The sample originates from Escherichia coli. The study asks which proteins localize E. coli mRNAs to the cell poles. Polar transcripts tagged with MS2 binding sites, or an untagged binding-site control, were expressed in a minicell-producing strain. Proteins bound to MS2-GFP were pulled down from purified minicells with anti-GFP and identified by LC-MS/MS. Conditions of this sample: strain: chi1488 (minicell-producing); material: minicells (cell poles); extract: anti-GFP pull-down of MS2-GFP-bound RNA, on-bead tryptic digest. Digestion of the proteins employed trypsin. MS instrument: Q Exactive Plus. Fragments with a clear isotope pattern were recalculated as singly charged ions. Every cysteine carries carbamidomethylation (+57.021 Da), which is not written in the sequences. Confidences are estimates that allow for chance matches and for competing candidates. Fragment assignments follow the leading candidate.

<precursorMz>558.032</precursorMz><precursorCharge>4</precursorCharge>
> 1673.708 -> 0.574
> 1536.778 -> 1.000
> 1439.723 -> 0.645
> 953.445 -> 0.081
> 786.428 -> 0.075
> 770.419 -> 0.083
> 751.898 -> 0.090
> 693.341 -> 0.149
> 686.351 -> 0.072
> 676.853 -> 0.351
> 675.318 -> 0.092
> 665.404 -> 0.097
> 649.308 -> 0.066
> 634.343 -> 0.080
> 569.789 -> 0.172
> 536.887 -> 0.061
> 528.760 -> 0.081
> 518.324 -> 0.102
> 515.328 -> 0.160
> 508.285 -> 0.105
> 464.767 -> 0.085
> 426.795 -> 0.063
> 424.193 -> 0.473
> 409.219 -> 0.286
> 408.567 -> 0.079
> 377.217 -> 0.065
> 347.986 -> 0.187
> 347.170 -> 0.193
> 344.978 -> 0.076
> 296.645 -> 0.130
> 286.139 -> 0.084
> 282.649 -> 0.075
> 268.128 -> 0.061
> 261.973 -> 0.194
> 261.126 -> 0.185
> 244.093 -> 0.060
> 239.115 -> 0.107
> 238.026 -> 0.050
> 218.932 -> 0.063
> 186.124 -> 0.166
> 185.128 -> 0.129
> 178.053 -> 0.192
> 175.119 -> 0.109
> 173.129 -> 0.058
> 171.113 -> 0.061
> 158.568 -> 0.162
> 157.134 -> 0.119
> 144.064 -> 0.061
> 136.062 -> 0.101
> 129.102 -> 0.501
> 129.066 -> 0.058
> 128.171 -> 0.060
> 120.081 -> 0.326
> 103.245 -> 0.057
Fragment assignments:
  171.113 int(IG)
  175.119 y1
  186.124 int(GK)
  239.115 b2
  261.126 b5 2+
  268.128 int(TPS-H2O)
  286.139 int(TPS)
  296.645 b6 2+
  347.170 b7 2+
  409.219 y3
  424.193 b4
  508.285 y4
  569.789 y10 2+
  675.318 b7-H2O
  676.853 y12 2+
  693.341 b7
  953.445 y8
  1439.723 y13
Possible identities: {"THGQPATPSTIGKEMANVAYR": 0.99}
Molecular formula: C95H153N29O31S | Monoisotopic mass: 2228.1008 Da | Share of listed intensity explained: 39% | Protein match: Adenylosuccinate lyase (purB, P0AB89) | Organism: Escherichia coli